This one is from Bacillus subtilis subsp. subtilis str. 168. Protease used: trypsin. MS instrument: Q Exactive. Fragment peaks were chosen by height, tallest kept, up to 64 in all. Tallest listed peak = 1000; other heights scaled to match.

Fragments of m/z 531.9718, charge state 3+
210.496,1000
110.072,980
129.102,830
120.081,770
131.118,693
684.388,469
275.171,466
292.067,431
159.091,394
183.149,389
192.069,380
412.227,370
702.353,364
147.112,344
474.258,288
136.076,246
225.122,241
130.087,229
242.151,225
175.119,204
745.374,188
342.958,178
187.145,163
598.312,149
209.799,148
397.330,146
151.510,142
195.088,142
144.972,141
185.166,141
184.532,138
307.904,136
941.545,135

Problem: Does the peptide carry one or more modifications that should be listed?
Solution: No, none.

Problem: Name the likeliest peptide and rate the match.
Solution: LQQRPLLFWHGAK (0.99)

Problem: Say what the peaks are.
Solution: 110.07 H immonium, 120.08 F immonium, 129.10 y1-H2O, 130.09 y1-NH3, 147.11 y1, 159.09 W immonium, 225.12 b2-NH3, 242.15 b2, 275.17 y3, 412.23 y4, 598.31 y5, 745.37 y6

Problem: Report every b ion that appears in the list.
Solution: b2.